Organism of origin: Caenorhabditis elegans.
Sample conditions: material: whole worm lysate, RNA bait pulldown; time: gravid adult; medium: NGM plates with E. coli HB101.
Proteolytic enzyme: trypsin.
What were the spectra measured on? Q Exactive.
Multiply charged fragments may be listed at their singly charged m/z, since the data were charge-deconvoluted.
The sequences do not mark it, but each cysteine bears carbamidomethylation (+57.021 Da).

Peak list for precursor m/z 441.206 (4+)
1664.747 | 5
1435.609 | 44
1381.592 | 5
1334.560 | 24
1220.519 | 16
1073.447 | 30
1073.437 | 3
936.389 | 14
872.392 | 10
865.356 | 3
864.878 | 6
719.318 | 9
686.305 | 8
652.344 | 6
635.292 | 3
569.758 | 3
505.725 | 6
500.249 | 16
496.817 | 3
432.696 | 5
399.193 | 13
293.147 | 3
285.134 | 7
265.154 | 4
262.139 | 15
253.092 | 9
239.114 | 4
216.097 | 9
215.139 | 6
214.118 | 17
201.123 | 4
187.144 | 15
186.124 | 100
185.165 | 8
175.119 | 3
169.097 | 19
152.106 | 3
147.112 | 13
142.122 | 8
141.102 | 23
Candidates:
1. NVLTNFHAMSM[+15.9949]THDK	about even
2. NVLTNFHAM[+15.9949]SMTHDK	about even
The doubt is over which residue is modified.
Source protein: Small ribosomal subunit protein eS1 (rps-3A, P48154) | Protein positions: 93-107 | Taxon: Caenorhabditis elegans | Measured neutral mass: 1760.795 Da
Matched peaks, taking the likeliest candidate:
186.124	a2
1435.609	y12
1073.447	y9
1334.560	y11
214.118	b2
1220.519	y10
500.249	y4
262.139	y2
187.144	LT-28 internal
936.389	y8
147.112	y1
872.392	y8-64
253.092	HD internal
216.097	TN internal
285.134	FH internal
215.139	LT internal
239.114	TH internal
865.356	y7